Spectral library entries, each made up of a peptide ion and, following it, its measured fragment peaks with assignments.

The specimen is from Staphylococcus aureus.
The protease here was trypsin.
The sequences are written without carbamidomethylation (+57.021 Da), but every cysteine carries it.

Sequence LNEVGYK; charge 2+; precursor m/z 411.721
(68.484, 12) / (68.490, 18) / (70.066, 15) / (72.082, 36) <imm(V)> / (74.061, 12) / (84.082, 62) <imm(K-NH3)> / (86.097, 1000) <imm(L/I)> / (87.056, 13) <imm(N)> /
(100.076, 10) / (129.103, 112) <y1-H2O> / (130.086, 73) <y1-NH3> / (131.118, 16) / (136.076, 75) <imm(Y)> / (141.102, 16) / (145.098, 16) / (147.113, 217) <y1> /
(167.081, 10) / (183.113, 94) / (193.097, 27) / (200.139, 33) <a2> / (211.108, 71) <b2-NH3> / (221.129, 12) / (228.134, 99) <b2> / (237.124, 84) /
(244.093, 43) <internal NE> / (265.119, 19) / (286.140, 14) <internal EVG> / (298.140, 11) / (310.176, 68) <y2> / (312.156, 12) / (335.151, 20) / (338.151, 10) /
(340.150, 18) <b3-NH3> / (343.162, 16) <internal NEV> / (357.179, 31) <b3> / (367.198, 228) <y3> / (383.156, 19) / (389.212, 11) / (393.212, 17) / (400.183, 16) <internal NEVG> /
(429.290, 12) / (450.177, 15) / (466.267, 97) <y4> / (563.255, 11) / (577.299, 37) <y5-H2O> / (595.310, 94) <y5> / (692.327, 58) <y6-NH3> / (709.353, 138) <y6>
Conf.: 0.99

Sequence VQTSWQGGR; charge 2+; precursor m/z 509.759
(72.077, 22) / (72.081, 447) <imm(V)> / (84.045, 54) <imm(Q-NH3)> / (84.082, 39) / (86.097, 1000) / (87.056, 138) / (88.040, 97) / (101.071, 42) <imm(Q)> /
(102.055, 72) / (106.050, 222) / (112.087, 26) <imm(R-NH3)> / (117.103, 178) / (129.102, 85) / (130.050, 22) / (147.113, 23) / (159.092, 22) <imm(W)> /
(167.045, 22) / (175.119, 86) <y1> / (178.053, 22) / (185.056, 95) / (187.144, 39) / (194.081, 38) / (200.139, 26) <a2> / (211.108, 108) <b2-NH3> /
(215.139, 211) / (219.134, 89) / (228.134, 209) <b2> / (230.114, 21) / (243.134, 105) / (272.172, 116) / (289.162, 75) <y3> / (329.182, 33) <b3> /
(358.161, 33) / (392.170, 21) / (400.193, 23) <y4-NH3> / (400.681, 58) / (417.220, 59) <y4> / (425.262, 26) / (442.215, 30) / (451.217, 68) <y8-H2O^2+> /
(477.241, 52) / (492.238, 22) / (571.284, 46) / (590.323, 42) / (603.292, 63) / (661.364, 83) / (671.324, 21) / (690.333, 119) <y6> /
(718.342, 22) / (732.388, 21) / (741.317, 30) / (746.333, 44) / (776.389, 219) / (782.346, 25) / (783.330, 96) / (784.322, 24) /
(789.410, 78) / (791.381, 353) <y7> / (800.353, 140) / (902.408, 40) <y8-NH3> / (904.436, 41) / (905.435, 97) / (913.437, 21) / (914.423, 23)
Conf.: 0.99

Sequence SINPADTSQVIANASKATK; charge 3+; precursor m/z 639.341
(136.076, 237) / (147.113, 92) <y1> / (155.612, 65) / (159.075, 101) / (160.042, 118) / (173.129, 762) <a2> / (176.020, 199) / (178.054, 789) /
(185.165, 274) / (194.031, 118) / (201.123, 300) <b2> / (210.026, 290) / (212.041, 336) / (213.159, 155) / (216.098, 88) / (216.999, 82) /
(218.150, 119) / (228.137, 67) / (234.023, 79) / (245.076, 92) / (274.053, 127) / (284.127, 91) <internal PAD> / (288.203, 72) / (315.168, 66) <b3> /
(344.181, 86) / (344.685, 98) / (372.208, 75) / (386.021, 389) / (386.974, 119) / (388.019, 515) / (405.144, 72) / (426.050, 493) /
(428.047, 1000) / (432.023, 68) / (445.278, 77) / (493.252, 298) / (532.740, 89) / (534.960, 127) / (546.323, 100) / (547.330, 123) /
(590.306, 179) / (699.327, 123) <b7> / (709.388, 332) / (717.875, 76) / (719.408, 108) <y7> / (752.905, 93) <y15^2+> / (755.413, 67) / (780.424, 142) /
(781.427, 235) / (790.447, 320) <y8> / (801.434, 304) <y16^2+> / (818.396, 106) / (835.925, 80) / (849.942, 90) <y17-NH3^2+> / (858.449, 95) <y17^2+> / (903.526, 211) <y9> /
(951.410, 133) / (967.489, 93) / (968.502, 101) / (1002.607, 98) <y10> / (1019.416, 76) / (1063.484, 137) / (1064.489, 302) / (1089.138, 90)
Conf.: 0.99